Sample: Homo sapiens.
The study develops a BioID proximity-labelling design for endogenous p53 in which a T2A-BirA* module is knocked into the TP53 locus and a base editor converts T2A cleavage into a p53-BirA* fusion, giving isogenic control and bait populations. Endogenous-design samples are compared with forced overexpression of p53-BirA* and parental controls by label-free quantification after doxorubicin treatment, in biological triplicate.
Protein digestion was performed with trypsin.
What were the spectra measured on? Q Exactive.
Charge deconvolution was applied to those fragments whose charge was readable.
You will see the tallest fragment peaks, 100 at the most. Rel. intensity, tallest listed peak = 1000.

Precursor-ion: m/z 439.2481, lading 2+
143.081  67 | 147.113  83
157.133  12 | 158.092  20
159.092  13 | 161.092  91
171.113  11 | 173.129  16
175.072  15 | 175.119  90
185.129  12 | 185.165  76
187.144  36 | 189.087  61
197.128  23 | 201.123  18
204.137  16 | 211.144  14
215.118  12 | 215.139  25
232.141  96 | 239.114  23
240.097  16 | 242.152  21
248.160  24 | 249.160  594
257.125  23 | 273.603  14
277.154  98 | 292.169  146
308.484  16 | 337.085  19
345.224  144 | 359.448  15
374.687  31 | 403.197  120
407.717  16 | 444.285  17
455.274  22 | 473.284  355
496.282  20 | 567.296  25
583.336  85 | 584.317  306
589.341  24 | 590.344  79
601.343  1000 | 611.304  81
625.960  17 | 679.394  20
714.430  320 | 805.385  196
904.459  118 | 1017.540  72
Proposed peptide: YLQQLGR
ID confidence: 99%
PTMs: none
Molecular formula: C39H64N12O11
Share of listed intensity explained: 64%
Bonds covered: 6 of 6
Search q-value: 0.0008
Taxon: Homo sapiens
Precursor neutral mass: 876.482 Da
Order taken from the database: none
Peak assignments: {"y(5)+": 601.343, "a(2)+": 249.160, "y(4)+": 473.284, "y(6)+": 714.430, "y(5)-NH3+": 584.317, "y(3)+": 345.224, "b(2)+": 277.154, "y(2)+": 232.141, "y(1)+": 175.119, "int(QQ)": 257.125, "y(4)-H2O+": 455.274, "int(LQ)": 242.152, "y(1)-NH3+": 158.092, "y(2)-NH3+": 215.118, "int(LG)": 171.113}